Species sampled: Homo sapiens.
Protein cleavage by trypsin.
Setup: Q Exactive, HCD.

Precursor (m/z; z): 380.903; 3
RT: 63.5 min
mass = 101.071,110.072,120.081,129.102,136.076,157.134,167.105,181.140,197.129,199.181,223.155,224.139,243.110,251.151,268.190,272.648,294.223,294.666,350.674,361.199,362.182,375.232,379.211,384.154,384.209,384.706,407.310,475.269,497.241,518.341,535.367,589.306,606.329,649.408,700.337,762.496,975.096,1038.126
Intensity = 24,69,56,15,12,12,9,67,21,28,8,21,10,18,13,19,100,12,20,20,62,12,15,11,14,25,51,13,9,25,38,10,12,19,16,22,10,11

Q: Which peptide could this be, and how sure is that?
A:
* QLHLNQLIR[+6.0201]: 0.99

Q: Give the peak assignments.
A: 294.223 (y2+), 110.072 (imm. H), 181.140 (y1+), 362.182 (b3-NH3+), 407.310 (y3+), 535.367 (y4+), 518.341 (y4-NH3+), 101.071 (a1+), 762.496 (y6+), 224.139 (b2-H2O+), 361.199 (b3-H2O+), 649.408 (y5+), 251.151 (LH internal), 379.211 (b3+), 475.269 (b4-NH3+), 268.190 (y4++), 375.232 (p-NH3+++), 294.666 (b5-H2O++), 606.329 (b5+), 243.110 (NQ internal), 589.306 (b5-NH3+), 223.155 (LH-CO internal)

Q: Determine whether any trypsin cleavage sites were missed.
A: No.